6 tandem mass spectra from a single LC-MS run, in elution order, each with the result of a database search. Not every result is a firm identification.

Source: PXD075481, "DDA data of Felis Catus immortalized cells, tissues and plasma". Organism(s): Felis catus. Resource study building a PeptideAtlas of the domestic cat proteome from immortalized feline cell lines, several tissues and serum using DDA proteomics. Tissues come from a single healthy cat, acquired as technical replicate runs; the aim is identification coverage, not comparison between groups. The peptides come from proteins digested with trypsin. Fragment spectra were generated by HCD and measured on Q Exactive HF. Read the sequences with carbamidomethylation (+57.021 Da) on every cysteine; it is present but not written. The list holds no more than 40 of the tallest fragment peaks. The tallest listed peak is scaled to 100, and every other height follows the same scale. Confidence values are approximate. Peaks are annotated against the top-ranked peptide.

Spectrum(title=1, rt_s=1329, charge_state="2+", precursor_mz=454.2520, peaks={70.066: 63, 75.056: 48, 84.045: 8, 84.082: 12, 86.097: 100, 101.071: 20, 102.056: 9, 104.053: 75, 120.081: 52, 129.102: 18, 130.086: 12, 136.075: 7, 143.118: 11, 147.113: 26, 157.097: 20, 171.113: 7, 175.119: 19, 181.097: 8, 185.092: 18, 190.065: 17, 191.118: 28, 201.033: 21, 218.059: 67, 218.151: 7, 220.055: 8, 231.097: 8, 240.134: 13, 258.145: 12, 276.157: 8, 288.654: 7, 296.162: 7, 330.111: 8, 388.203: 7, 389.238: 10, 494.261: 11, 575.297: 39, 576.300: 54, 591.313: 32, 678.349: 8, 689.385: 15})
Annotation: 147.113 y1 | 218.151 y2 | 689.385 y6 | 129.102 y1-H2O | 130.086 y1-NH3 | 191.118 a2 | 84.045 Imm-E-H2O | 84.082 Imm-K-NH3 | 86.097 Imm-L/I | 101.071 Imm-Q | 102.056 Imm-E | 120.081 Imm-F
Match: AFTELQAK (prob. 60%) / LGSFNLEK (prob. 15%)
More than one sequence is compatible with the scan.

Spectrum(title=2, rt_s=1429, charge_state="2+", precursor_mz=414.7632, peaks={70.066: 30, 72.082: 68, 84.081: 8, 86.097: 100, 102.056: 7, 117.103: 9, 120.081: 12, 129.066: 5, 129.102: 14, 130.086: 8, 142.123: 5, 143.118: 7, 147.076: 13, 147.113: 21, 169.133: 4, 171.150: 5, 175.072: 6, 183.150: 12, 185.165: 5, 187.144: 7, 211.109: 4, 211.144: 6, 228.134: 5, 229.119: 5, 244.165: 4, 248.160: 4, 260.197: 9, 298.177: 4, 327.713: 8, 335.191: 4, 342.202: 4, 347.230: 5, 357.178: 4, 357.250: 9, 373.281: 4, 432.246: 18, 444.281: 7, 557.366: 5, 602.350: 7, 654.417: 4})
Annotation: 147.113 y1 | 260.197 y2 | 373.281 y3 | 228.134 b2 | 357.178 b3 | 129.102 y1-H2O | 130.086 y1-NH3 | 211.109 b2-NH3 | 229.119 EV internal | 342.202 EVL internal | 72.082 Imm-V | 84.081 Imm-K-NH3 | 86.097 Imm-L/I | 102.056 Imm-E
Match: VQEVLLK (prob. 55%)
Probable second peptide in the scan: SSPLSPLK/2 at m/z 414.74, with 175.072 b2 | 357.250 y3 | 444.281 y4 | 557.366 y5 | 654.417 y6

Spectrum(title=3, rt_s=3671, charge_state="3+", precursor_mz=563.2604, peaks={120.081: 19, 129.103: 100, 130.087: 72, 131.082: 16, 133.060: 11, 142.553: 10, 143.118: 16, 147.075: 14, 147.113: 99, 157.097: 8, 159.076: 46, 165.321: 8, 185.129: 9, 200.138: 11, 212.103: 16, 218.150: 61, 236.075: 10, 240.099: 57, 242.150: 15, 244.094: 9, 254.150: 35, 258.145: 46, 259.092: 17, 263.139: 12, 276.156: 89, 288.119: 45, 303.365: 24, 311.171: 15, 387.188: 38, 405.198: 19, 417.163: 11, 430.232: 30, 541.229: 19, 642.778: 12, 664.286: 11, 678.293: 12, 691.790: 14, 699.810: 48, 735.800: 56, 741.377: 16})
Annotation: none made
Match: unassigned

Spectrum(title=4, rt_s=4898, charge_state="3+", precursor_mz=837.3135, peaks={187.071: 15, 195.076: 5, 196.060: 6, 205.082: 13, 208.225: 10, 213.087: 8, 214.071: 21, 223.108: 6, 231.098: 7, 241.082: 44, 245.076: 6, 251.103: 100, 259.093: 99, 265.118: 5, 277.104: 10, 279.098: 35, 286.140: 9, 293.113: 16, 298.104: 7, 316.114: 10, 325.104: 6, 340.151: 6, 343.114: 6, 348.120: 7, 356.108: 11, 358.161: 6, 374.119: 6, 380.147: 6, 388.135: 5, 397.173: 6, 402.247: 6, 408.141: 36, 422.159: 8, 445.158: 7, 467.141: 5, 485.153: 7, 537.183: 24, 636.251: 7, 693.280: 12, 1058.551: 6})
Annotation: none made
Match: none found

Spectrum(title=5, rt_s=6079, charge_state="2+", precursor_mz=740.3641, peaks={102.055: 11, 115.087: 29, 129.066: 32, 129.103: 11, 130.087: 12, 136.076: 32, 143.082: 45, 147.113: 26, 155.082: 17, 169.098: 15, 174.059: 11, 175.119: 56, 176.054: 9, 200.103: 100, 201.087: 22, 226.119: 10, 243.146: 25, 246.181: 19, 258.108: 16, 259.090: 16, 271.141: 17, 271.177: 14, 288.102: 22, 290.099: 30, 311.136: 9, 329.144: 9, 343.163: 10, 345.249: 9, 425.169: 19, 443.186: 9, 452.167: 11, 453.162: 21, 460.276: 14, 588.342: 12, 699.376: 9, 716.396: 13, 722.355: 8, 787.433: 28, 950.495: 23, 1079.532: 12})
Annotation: none made
Match: no confident match

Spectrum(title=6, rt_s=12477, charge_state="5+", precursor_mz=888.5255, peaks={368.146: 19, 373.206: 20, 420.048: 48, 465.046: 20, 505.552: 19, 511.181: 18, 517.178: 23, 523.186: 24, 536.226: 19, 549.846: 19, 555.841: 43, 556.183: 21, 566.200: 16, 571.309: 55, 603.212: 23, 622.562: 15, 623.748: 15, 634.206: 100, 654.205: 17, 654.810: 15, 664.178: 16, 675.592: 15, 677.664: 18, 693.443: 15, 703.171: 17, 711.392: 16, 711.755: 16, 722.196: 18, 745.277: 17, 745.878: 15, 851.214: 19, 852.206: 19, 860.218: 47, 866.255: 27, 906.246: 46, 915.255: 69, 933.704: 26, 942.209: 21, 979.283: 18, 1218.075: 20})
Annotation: none made
Match: none found